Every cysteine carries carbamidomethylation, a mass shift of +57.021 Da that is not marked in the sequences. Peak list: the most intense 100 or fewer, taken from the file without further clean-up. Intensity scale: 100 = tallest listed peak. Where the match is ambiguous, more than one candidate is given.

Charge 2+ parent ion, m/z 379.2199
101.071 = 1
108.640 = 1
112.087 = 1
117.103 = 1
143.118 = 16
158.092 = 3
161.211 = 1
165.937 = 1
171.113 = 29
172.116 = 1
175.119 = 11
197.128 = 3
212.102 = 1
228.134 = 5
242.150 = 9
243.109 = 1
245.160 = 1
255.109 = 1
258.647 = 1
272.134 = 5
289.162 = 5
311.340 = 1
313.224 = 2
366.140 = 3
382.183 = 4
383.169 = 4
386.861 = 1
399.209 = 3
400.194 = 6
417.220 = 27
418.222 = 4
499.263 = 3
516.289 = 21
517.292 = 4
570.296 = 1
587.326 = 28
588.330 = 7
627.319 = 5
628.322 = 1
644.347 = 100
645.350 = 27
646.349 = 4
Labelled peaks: 101.071 = immonium Q; 112.087 = immonium R-NH3; 143.118 = a2; 158.092 = y1-NH3; 171.113 = b2; 172.116 = b2 M+1; 175.119 = y1; 228.134 = int VQ; 242.150 = b3; 243.109 = int QN; 258.647 = y4++; 272.134 = y2-NH3; 289.162 = y2; 399.209 = y3-H2O; 400.194 = y3-NH3; 417.220 = y3; 418.222 = y3 M+1; 499.263 = y4-NH3; 516.289 = y4; 517.292 = y4 M+1; 570.296 = y5-NH3; 587.326 = y5; 588.330 = y5 M+1; 627.319 = y6-NH3; 628.322 = y6-NH3 M+1; 644.347 = y6; 645.350 = y6 M+1; 646.349 = y6 M+2
Candidates, best first:
#1 LGAVQNR (99%)
Mods: none; Molecular formula: C31H56N12O10; Monoisotopic mass: 756.4242 Da; Matched intensity: 94%; Bond coverage: 6 of 6; Observed mass: 756.425 Da; Stretches of unproven order: none

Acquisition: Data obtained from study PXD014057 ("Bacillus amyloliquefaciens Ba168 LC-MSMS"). The biological source of the sample is Bacillus amyloliquefaciens. Sample conditions: strain: Ba168 (CGMCC 6462); material: culture supernatant proteins; medium: inorganic nitrogen medium (glucose, ammonium sulfate); time: 72 h; extract: ammonium sulfate precipitate, tryptic digest. Digestion was done with trypsin. The measurements were made on Q Exactive.